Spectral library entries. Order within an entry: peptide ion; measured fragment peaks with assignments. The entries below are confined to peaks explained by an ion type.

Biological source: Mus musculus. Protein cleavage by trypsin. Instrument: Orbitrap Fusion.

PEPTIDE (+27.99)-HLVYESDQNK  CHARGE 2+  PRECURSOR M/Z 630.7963
129.10 198 y(1)-H2O
130.09 84 y(1)-NH3
136.07 84 imm(Y)
147.11 145 y(1)
166.06 985 b(1)
251.15 321 a(2)
261.16 133 y(2)
279.14 999 b(2)
350.22 108 a(3)
372.19 166 y(3)-NH3
378.21 359 b(3)
573.26 109 y(5)-H2O
591.27 172 y(5)
621.79 441 prec-H2O^2+
720.31 145 y(6)
883.38 631 y(7)
982.44 491 y(8)
Posterior probability: 90%